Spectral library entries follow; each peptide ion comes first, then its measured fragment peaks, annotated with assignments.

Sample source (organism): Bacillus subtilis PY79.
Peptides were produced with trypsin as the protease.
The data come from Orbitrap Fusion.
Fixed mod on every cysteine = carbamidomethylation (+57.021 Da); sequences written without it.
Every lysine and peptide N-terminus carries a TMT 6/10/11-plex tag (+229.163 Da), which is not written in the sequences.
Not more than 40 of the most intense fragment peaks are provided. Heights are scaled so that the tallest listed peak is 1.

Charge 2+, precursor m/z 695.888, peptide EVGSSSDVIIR
110.072:0.25,
120.081:0.05,
175.119:0.17 y1,
176.160:0.04,
188.160:0.03,
230.171:0.31 tag ion,
248.182:0.05,
259.268:1.00,
271.177:0.05 y2-17,
331.219:0.07 a1,
359.214:0.13 b1,
376.277:0.31,
433.299:0.05,
458.283:0.04 b2,
475.346:0.08,
489.362:0.05,
500.357:0.18 y4,
515.305:0.03 b3,
558.384:0.03,
562.357:0.17,
602.337:0.03 b4,
619.831:0.03,
675.441:0.07,
687.389:0.03,
701.443:0.04,
729.449:0.04,
730.435:0.03,
812.501:0.03,
891.429:0.31 b7,
913.522:0.09,
933.503:0.05 y9,
990.499:0.06 b8,
991.501:0.14,
1033.574:0.12,
1104.584:0.06,
1162.616:0.04,
1215.639:0.03,
1216.632:0.08,
1232.653:0.03,
1233.650:0.51
Estimated probability: 99%

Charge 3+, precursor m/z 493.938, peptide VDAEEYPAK
102.055:0.09 imm. E,
119.049:0.04,
136.076:0.66 imm. Y,
141.103:0.05,
175.120:0.04,
176.160:0.04,
217.083:0.05,
230.171:0.33 tag ion,
246.166:0.05,
248.182:0.05,
259.272:0.75,
301.245:0.06 a1,
329.240:0.08 b1,
345.198:0.04,
376.277:0.80 y1,
433.299:0.08,
444.267:0.30 b2,
447.314:0.65 y2,
460.226:0.81,
473.330:0.04,
487.310:0.10 a3,
505.320:0.33,
515.305:0.25 b3,
544.368:1.00 y3,
545.316:0.09,
546.383:0.04,
573.310:0.69,
616.352:0.19 a4,
620.347:0.33,
644.348:0.66 b4,
672.380:0.18,
721.395:0.06,
741.401:0.13,
745.396:0.34 a5,
759.411:0.05,
772.404:0.12,
773.391:0.80 b5,
808.428:0.07,
908.459:0.08 a6,
936.453:0.06 b6
Estimated probability: 90%

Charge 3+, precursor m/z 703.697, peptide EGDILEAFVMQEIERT
102.055:0.10 y1-18,
104.053:0.04 imm. M,
120.081:0.39 imm. F,
219.150:0.05,
230.171:0.05 tag ion,
243.134:0.09 int(LE),
258.109:0.05 int(QE),
259.267:0.16,
260.107:0.07 int(MQ),
276.167:0.12 y2,
389.150:0.09 int(MQE),
405.210:0.07 y3,
417.246:0.03,
518.295:0.14 y4,
531.263:0.72 b3,
546.290:0.04,
616.352:0.06 a4,
644.347:1.00 b4,
647.338:0.16 y5,
674.349:0.05,
729.437:0.06 a5,
757.432:0.78 b5,
758.370:0.07 y6-17,
775.397:0.25 y6,
787.379:0.05,
805.390:0.11,
858.478:0.09 a6,
871.401:0.04,
886.474:0.89 b6,
904.458:0.05,
906.438:0.53 y7,
929.517:0.07 a7,
957.512:0.82 b7,
1005.506:0.27 y8,
1076.585:0.07 a8,
1104.580:0.22 b8,
1152.575:0.13 y9,
1203.649:0.04 b9,
1223.612:0.07 y10,
1406.819:0.05
Estimated probability: 99%

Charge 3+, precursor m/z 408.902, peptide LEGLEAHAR
102.055:0.14 imm. E,
110.071:0.30 imm. H,
120.081:0.09,
136.076:0.38,
175.119:0.33 y1,
181.108:0.06 int(AH-28),
209.103:0.21 int(AH),
230.170:0.46 tag ion,
246.156:0.27 y2,
248.181:0.09,
259.262:0.35,
259.274:0.33,
315.177:0.08,
315.260:0.16 a1,
320.136:0.08 int(EAH-18),
321.167:0.05,
338.146:0.06 int(EAH),
343.255:0.27 b1,
359.213:0.18,
366.189:0.08 y3-17,
376.276:0.42,
383.215:0.45 y3,
390.210:0.06,
421.220:0.06,
444.303:0.15 a2,
454.253:0.34 y4,
472.298:0.64 b2,
475.345:0.10,
501.324:0.10 a3,
529.319:1.00 b3,
539.340:0.10,
553.274:0.11,
555.335:0.09,
565.285:0.12 y5-18,
573.346:0.10,
583.296:0.20 y5,
614.409:0.28 a4,
642.404:0.24 b4,
743.452:0.06 a5,
771.447:0.12 b5
Estimated probability: 99%

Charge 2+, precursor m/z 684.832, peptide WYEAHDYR
110.071:0.25 imm. H,
136.076:0.10 imm. Y,
158.092:0.07 y1-17,
175.119:0.26 y1,
176.159:0.07,
188.160:0.07,
206.092:0.06,
209.103:0.05 int(AH),
230.170:0.42 tag ion,
251.103:0.03,
253.093:0.09 int(HD),
259.265:1.00,
321.156:0.11 y2-17,
324.130:0.07 int(AHD),
338.182:0.96 y2,
376.276:0.05,
388.255:0.10 a1,
416.250:0.19 b1,
516.243:0.07 b6^2,
551.318:0.05 a2,
573.242:0.04 y4-17,
579.313:0.14 b2,
616.237:0.06,
620.348:0.04,
620.851:0.24,
661.306:0.10 y5,
680.362:0.09 a3,
708.356:0.39 b3,
751.399:0.06 a4,
779.394:0.32 b4,
873.349:0.03,
888.458:0.05 a5,
916.453:0.07 b5,
953.413:0.09 y7,
959.495:0.05,
1031.479:0.19 b6,
1082.567:0.12,
1139.492:0.06,
1193.503:0.12,
1210.525:0.32
Estimated probability: 99%